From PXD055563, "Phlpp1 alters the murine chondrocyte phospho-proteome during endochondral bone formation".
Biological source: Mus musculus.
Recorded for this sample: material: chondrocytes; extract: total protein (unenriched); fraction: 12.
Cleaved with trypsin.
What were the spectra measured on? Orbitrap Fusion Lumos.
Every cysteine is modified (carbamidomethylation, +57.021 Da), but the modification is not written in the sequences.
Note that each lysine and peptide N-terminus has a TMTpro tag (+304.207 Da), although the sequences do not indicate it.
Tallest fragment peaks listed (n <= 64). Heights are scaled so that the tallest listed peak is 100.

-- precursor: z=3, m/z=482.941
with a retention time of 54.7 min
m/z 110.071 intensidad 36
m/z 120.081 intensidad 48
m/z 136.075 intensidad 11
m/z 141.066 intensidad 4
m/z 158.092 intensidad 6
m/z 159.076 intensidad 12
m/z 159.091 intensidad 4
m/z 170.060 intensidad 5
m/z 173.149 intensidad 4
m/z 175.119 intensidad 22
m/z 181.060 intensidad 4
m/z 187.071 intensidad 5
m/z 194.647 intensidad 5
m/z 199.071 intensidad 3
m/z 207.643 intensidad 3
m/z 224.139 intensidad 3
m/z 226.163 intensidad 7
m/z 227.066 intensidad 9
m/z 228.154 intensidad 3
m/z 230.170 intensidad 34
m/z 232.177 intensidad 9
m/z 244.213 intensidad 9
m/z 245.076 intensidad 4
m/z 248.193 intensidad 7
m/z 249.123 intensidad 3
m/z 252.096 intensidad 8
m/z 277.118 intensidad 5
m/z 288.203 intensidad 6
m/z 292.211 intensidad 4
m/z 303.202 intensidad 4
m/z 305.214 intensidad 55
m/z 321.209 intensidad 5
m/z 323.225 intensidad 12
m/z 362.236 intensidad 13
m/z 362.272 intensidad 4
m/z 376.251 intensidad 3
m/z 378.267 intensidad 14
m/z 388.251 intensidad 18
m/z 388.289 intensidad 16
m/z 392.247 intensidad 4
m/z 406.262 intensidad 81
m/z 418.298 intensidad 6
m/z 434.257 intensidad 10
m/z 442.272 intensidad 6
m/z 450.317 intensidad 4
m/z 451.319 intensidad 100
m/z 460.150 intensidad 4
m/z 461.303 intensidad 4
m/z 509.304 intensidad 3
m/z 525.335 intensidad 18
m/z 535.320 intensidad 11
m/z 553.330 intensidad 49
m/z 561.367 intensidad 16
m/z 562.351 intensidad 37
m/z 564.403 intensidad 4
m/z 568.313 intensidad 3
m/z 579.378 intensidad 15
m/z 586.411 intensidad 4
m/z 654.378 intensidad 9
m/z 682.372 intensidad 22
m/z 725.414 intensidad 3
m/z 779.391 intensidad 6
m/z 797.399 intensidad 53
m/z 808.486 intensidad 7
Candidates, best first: {"TFEDAQK": "secure"}
Modifications: only the fixed ones
Molecular formula: C52[13C]14H105N11[15N]4O20
Bonds covered: 6 of 6
Taxon: Mus musculus
Order taken from the database: none
Fragment ions: 451.319 -> y1 +K, 226.163 -> y1 2+, 579.378 -> y2 +Q, 406.262 -> b1 +T, 553.330 -> b2 +F, 682.372 -> b3 +E, 797.399 -> b4 +D, 561.367 -> y2-H2O, 562.351 -> y2-NH3, 535.320 -> b2-H2O, 779.391 -> b4-H2O, 378.267 -> a1, 525.335 -> a2, 654.378 -> a3, 159.076 -> int. DA-CO, 187.071 -> int. DA, 227.066 -> int. ED-H2O, 245.076 -> int. ED, 249.123 -> int. FE-CO, 277.118 -> int. FE, 120.081 -> imm. F, 305.214 -> intact tag